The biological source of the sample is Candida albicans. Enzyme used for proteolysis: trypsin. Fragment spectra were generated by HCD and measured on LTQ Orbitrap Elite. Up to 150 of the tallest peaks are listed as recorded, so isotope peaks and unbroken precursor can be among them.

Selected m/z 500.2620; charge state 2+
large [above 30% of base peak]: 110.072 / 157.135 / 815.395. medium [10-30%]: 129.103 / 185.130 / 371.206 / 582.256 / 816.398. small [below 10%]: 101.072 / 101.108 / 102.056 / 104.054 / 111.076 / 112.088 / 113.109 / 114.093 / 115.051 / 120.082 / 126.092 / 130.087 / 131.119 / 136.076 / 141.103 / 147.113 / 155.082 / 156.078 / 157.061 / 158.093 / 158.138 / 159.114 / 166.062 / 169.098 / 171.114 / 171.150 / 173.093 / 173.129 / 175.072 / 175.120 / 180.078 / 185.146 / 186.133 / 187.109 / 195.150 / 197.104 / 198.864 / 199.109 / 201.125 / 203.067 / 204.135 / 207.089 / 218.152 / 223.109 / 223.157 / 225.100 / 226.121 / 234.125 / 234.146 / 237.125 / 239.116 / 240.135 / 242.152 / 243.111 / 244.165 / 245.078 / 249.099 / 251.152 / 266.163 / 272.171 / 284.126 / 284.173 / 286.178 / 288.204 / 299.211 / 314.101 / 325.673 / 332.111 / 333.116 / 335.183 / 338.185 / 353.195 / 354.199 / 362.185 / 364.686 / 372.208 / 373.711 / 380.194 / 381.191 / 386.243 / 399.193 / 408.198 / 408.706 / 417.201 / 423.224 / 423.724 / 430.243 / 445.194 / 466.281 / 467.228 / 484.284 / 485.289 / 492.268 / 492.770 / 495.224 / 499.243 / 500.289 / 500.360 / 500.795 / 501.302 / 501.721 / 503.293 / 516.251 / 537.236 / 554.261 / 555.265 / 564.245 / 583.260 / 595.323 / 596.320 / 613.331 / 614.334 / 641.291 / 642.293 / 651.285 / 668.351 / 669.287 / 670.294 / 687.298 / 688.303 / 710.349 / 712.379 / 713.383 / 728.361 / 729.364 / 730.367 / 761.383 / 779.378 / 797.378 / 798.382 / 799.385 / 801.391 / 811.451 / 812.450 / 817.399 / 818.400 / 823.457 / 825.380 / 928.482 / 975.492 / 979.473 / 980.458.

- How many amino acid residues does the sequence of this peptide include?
  Number of residues: 9.

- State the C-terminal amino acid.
  Lysine, K.

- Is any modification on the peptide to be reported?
  None to report.

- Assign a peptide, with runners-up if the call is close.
  AISDEIHSK
P(correct): 99%

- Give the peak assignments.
    101.11 immonium K
  102.06 immonium E
  110.07 immonium H
  111.08 immonium H M+1
  129.10 y1-H2O
  130.09 y1-NH3
  147.11 y1
  157.14 a2
  158.14 a2 M+1
  173.13 int(IS-CO)
  175.07 int(SD-CO)
  185.13 b2
  186.13 b2 M+1
  197.10 int(HS-CO)
  201.13 int(IS)
  203.07 int(SD)
  207.09 int(HS-H2O)
  223.16 int(IH-CO)
  225.10 int(HS)
  234.15 y2
  244.17 a3
  245.08 int(DE)
  251.15 int(IH)
  314.10 int(SDE-H2O)
  332.11 int(SDE)
  333.12 int(SDE) M+1
  338.19 int(IHS)
  353.20 y3-H2O
  354.20 y3-H2O M+1
  362.19 int(EIH-H2O)
  364.69 y6++
  371.21 y3
  372.21 y3 M+1
  380.19 int(EIH)
  399.19 y7-H2O++
  408.20 y7++
  445.19 int(ISDE)
  466.28 y4-H2O
  467.23 int(EIHS)
  484.28 y4
  485.29 y4 M+1
  495.22 int(DEIH)
  595.32 y5-H2O
  613.33 y5
  614.33 y5 M+1
  710.35 y6-H2O
  728.36 y6
  729.36 y6 M+1
  730.37 y6 M+2
  797.38 y7-H2O
  798.38 y7-H2O M+1
  799.39 y7-H2O M+2
  815.40 y7
  816.40 y7 M+1
  817.40 y7 M+2
  818.40 y7 M+3
  928.48 y8

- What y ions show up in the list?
  y1, y2, y3, y4, y5, y6, y7 and y8.

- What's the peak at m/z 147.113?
  Assignment for m/z 147.113: y1, i.e. the last residue (K), charge 1+.

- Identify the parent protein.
  Mitochondrial 54S ribosomal protein MRPL1 (CAALFM_C500030WA, A0A1D8PMT8), residues 232 to 240.

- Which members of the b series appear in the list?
  b2.